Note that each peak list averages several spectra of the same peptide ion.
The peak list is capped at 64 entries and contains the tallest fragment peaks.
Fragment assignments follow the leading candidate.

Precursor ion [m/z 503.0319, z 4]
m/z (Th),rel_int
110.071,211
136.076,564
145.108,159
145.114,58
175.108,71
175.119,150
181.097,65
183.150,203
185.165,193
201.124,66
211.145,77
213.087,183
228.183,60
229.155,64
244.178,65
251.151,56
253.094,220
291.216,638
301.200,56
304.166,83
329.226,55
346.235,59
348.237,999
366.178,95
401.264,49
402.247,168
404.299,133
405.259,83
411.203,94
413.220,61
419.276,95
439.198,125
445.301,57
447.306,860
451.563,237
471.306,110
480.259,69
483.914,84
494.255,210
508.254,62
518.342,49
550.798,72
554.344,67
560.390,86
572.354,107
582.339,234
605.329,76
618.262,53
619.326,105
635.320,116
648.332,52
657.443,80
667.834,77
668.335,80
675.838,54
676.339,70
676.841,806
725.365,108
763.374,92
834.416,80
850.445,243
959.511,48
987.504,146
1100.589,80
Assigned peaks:
291.216 → y1+ +K[iTRAQ4plex]
348.237 → y2+ +G
447.306 → y3+ +V
560.390 → y4+ +L
657.443 → y5+ +P
329.226 → y5++
244.178 → b1+ +[iTRAQ4plex]-V
471.306 → b3+ +LN
572.354 → b4+ +T
850.445 → b6+ +YD
987.504 → b7+ +H
494.255 → b7++
1100.589 → b8+ +I
550.798 → b8++
619.326 → b9++ +H
413.220 → b9+++
676.841 → b10++ +D
451.563 → b10+++
725.365 → b11++ +P
483.914 → b11+++
554.344 → b4-H2O+
667.834 → b10-H2O++
959.511 → a7+
183.150 → internal PL-CO
211.145 → internal PL
213.087 → internal DP
251.151 → internal HI
253.094 → internal DH
366.178 → internal DHI
110.071 → imm H
136.076 → imm Y
145.108 → whole tag
668.335 → b10-H2O++ iso1
Match: [iTRAQ4plex]-VLNTYDHIHDPLVGK[iTRAQ4plex]
How sure: 99%
Alternatives: n/a
Mods: an iTRAQ 4-plex tag on the N-terminus and an iTRAQ 4-plex tag on K15 | Formula: C86[13C]6H145N23[15N]2O25 | Calculated mass: 2008.0985 Da | Cleavages seen: 12 of 14 | Residues whose order the peaks leave open: L2-N3, Y5-D6

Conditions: The sample was taken from Plasmodium falciparum. Fragmentation technique: HCD.